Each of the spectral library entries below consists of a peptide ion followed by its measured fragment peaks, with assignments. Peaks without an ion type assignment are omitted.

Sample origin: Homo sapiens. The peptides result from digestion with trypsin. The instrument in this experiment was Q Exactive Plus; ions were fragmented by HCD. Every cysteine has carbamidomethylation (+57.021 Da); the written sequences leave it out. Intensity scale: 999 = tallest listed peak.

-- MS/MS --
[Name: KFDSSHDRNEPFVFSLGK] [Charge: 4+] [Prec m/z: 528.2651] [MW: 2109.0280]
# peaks
120.08 (999) <immonium F>
129.10 (639) <y1-H2O>
204.13 (607) <y2>
551.32 (587) <y5>
404.25 (461) <y4>
608.77 (365) <b10++>
317.22 (307) <y3>
730.83 (295) <b12++>
650.39 (260) <y6>
438.53 (242) <b11+++>
657.29 (232) <b11++>
147.11 (224) <y1>
600.26 (201) <b10-NH3++>
648.78 (175) <b11-NH3++>
186.12 (150) <y2-H2O>
406.18 (149) <b10+++>
110.07 (143) <immonium H>
130.09 (126) <y1-NH3>
722.32 (110) <b12-NH3++>
217.13 (101) <internal-PF-CO>
478.22 (95) <b4>
235.11 (88) <internal-FS>
245.13 (79) <internal-PF>
780.37 (75) <b13++>
173.13 (74) <internal-SL-CO>
219.15 (72) <internal-FV-CO>
276.16 (59) <y5++>
201.12 (58) <internal-SL>
171.11 (55) <internal-LG>
334.17 (55) <internal-VFS>
247.14 (55) <internal-FV>
316.17 (50) <internal-VFS-H2O>
599.77 (46) <b10-H2O++>
How sure: 99%